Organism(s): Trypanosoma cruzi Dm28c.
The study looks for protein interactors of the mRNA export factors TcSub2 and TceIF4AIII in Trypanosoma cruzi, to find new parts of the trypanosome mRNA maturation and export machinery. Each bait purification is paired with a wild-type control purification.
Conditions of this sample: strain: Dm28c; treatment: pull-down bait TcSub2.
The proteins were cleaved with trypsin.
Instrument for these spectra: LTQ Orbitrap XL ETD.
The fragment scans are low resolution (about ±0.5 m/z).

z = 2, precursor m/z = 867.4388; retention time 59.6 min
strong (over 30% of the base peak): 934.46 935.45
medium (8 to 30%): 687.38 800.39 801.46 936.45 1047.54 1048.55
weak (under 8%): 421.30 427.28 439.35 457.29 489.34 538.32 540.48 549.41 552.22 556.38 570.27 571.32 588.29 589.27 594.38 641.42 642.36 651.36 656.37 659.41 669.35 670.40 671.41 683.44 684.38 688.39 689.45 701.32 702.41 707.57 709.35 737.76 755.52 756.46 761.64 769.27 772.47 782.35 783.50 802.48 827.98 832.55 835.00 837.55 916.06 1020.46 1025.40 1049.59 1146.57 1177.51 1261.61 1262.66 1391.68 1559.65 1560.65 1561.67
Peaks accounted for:
y3 +FVR	421.30
y5 +C(+57.02)Q	709.35
y7 +PQ	934.46
y8 +L	1047.54
y9 +V	1146.57
y10 +D	1261.61
b5	588.29
b6 +V	687.38
b7 +L	800.39
b5-H2O	570.27
b6-H2O	669.35
b7-H2O	782.35
a7	772.47
b5-H2O 13C	571.32
b5 13C	589.27
b6-H2O 13C	670.40
b6 13C	688.39
b7-H2O 13C	783.50
b7 13C	801.46
y7 13C	935.45
y8 13C	1048.55
y10 13C	1262.66
Shortlist:
- VLMEDVLPQC(+57.02)QFVR (almost certain, 99%)
Modified residues: carbamidomethylation on C10
Theoretical neutral mass: 1732.8640 Da
Precursor error: -0.6 ppm
Matched intensity: 76%
Bond coverage: 6 of 13
Protein match: 3-methylcrotonyl-CoA carboxylase (TCDM_09279, V5BA95)
Protein positions: 179-192
Residues whose order the peaks leave open: V1-E4, P8-Q9, C10-Q11, F12-R14